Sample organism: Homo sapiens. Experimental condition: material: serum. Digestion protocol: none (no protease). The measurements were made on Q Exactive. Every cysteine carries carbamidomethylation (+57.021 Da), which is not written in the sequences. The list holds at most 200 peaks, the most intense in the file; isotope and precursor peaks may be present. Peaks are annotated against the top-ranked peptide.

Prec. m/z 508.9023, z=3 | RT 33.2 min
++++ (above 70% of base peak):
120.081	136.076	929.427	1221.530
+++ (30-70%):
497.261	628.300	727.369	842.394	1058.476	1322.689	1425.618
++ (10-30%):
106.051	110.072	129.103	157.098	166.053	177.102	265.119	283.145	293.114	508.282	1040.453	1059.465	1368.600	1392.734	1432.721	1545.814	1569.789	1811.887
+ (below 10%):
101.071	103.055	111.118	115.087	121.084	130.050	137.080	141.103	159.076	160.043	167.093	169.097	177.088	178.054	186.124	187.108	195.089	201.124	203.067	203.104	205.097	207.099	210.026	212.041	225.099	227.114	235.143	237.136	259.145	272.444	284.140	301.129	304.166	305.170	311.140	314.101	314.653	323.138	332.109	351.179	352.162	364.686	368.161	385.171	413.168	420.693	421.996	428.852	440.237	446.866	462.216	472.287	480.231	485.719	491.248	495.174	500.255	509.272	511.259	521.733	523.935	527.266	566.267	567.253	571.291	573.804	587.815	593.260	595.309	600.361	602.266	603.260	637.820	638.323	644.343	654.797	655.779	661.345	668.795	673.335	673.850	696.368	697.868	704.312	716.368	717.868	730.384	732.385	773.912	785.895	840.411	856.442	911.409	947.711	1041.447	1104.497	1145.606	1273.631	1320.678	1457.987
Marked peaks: 227.114 = y2; 440.237 = y4; 497.261 = y5; 628.300 = y6; 314.653 = y6 2+; 727.369 = y7; 842.394 = y8; 929.427 = y9; 1058.476 = y10; 1221.530 = y11; 1368.600 = y12; 1425.618 = y13; 157.098 = b2; 304.166 = b3; 480.231 = y5-NH3; 911.409 = y9-H2O; 1040.453 = y10-H2O; 602.266 = y11-H2O 2+; 704.312 = y13-H2O 2+; 129.103 = a2; 167.093 = internal-GH-CO; 177.102 = internal-GF-CO; 195.089 = internal-GH; 203.067 = internal-SD; 205.097 = internal-GF; 265.119 = internal-YE-CO; 283.145 = internal-FY-CO; 293.114 = internal-YE; 311.140 = internal-FY; 314.101 = internal-ESD-H2O; 332.109 = internal-ESD; 368.161 = internal-GFY; 495.174 = internal-YESD; 110.072 = imm. H; 120.081 = imm. F; 136.076 = imm. Y; 121.084 = imm. F 13C; 137.080 = imm. Y 13C; 305.170 = b3 13C
Sequences that fit:
1) VGFYESDVMGRGHA [very high, 99%]
Chemical formula: C66H97N19O21S
Calculated monoisotopic mass: 1523.6827 Da
Error: +1.5 ppm
Backbone bonds with an ion: 11 of 13
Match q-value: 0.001
From protein: Alpha-2-macroglobulin (A2M, P01023)
Protein positions: 705-718
Stretches of unproven order: R11-G12, H13-A14